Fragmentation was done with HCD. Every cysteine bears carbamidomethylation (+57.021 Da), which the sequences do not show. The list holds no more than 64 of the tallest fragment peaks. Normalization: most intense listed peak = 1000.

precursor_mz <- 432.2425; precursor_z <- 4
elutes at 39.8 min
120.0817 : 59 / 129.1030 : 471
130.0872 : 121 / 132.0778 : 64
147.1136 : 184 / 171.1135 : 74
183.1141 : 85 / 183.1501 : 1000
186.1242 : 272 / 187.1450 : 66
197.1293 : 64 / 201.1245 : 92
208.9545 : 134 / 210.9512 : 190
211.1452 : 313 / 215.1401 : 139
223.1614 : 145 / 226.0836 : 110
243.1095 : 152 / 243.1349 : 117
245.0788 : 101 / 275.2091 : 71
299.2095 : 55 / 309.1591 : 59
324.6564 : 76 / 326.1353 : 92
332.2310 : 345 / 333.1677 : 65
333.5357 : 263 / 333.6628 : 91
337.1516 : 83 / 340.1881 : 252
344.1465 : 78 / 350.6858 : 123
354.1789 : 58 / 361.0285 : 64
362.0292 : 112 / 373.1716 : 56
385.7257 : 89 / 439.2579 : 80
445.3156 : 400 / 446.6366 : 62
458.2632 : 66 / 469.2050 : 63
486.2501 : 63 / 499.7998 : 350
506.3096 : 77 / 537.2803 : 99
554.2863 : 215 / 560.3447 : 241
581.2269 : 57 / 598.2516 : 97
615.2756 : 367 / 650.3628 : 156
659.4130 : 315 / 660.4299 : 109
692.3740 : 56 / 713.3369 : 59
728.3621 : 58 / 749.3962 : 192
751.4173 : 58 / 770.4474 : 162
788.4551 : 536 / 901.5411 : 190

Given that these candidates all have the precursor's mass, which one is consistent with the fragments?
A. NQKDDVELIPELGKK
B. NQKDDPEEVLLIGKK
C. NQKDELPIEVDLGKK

(C)

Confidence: 0.99
Peaks accounted for: y1-H2O 129.1030 | y1-NH3 130.0872 | y1 147.1136 | int. LG 171.1135 | int. LP-CO 183.1501 | int. GK 186.1242 | int. LP 211.1452 | int. EL-CO 215.1401 | y4²⁺ 223.1614 | b2-NH3 226.0836 | b2 243.1095 | int. EL 243.1349 | int. DE 245.0788 | y2 275.2091 | int. LGK 299.2095 | int. EVD-H2O 326.1353 | y3 332.2310 | y9³⁺ 333.5357 | int. ELP 340.1881 | int. EVD 344.1465 | b3-NH3 354.1789 | int. KDE 373.1716 | y7-H2O²⁺ 385.7257 | int. PIEV 439.2579 | y4 445.3156 | b4-NH3 469.2050 | y9²⁺ 499.7998 | int. PIEVD 554.2863 | y5 560.3447 | b5-NH3 598.2516 | b5 615.2756 | y6 659.4130 | b6 728.3621 | y7-H2O 770.4474 | y7 788.4551 | y8 901.5411